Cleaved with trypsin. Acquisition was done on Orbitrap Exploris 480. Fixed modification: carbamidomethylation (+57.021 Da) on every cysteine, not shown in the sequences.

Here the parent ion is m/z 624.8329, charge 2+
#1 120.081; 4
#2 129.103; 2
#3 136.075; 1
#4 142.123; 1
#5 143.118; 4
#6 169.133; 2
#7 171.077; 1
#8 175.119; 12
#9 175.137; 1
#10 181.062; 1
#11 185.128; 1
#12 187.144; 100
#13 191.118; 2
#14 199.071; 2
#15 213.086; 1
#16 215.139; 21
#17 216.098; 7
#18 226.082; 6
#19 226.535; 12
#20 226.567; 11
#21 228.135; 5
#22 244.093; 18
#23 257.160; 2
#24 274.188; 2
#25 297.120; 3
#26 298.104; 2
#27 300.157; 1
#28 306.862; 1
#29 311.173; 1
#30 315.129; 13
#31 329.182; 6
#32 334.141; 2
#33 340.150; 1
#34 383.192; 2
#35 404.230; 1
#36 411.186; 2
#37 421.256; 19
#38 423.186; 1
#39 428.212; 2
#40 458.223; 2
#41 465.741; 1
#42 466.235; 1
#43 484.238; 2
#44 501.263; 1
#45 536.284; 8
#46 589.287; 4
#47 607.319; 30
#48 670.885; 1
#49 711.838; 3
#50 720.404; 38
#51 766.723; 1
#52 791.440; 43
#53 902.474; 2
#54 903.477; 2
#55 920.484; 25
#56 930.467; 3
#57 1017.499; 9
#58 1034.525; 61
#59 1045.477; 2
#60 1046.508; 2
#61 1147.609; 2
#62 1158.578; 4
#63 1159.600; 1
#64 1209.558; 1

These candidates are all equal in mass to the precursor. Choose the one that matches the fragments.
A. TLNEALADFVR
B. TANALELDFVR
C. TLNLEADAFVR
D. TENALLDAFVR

A: TLNEALADFVR.

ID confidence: 99%
Fragment annotation: 175.12 y1, 274.19 y2, 421.26 y3, 536.28 y4, 607.32 y5, 720.40 y6, 791.44 y7, 920.48 y8, 1034.53 y9, 1147.61 y10, 215.14 b2, 329.18 b3, 458.22 b4, 257.16 y2-NH3, 404.23 y3-NH3, 902.47 y8-H2O, 1017.50 y9-NH3, 311.17 b3-H2O, 187.14 a2, 185.13 AL internal, 216.10 NE-CO internal, 226.08 NE-H2O internal, 228.14 LN internal, 244.09 NE internal, 297.12 NEA-H2O internal, 300.16 LAD internal, 315.13 NEA internal, 334.14 ADF internal, 428.21 LNEA internal, 120.08 F immonium